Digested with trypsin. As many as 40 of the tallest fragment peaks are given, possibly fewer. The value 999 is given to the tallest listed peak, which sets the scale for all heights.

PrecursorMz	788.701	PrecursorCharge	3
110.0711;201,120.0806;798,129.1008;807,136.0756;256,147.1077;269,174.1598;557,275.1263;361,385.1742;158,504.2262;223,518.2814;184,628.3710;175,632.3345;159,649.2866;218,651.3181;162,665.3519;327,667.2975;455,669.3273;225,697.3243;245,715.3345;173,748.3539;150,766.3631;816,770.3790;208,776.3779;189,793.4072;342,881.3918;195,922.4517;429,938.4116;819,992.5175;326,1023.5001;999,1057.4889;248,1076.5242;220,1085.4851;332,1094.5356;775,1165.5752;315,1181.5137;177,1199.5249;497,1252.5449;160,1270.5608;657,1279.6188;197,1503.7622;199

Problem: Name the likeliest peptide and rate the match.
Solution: HHQTYVN[Deamidated]GFNAATEQFEELK
Certainty: confident
Lower-ranked matches: n/a

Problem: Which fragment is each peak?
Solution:
110.0711,imm. H
120.0806,imm. F
129.1008,y1-H2O
136.0756,imm. Y
275.1263,b2
385.1742,b3-H2O
518.2814,y4
649.2866,b5-H2O
665.3519,y5
667.2975,b5
697.3243,y18^3
748.3539,b6-H2O
766.3631,b6
776.3779,y6-NH3
793.4072,y6
881.3918,b7
922.4517,y7
938.4116,b8
1023.5001,y8
1057.4889,a9
1076.5242,y9-H2O
1085.4851,b9
1094.5356,y9
1165.5752,y10
1181.5137,b10-H2O
1199.5249,b10
1252.5449,b11-H2O
1270.5608,b11
1279.6188,y11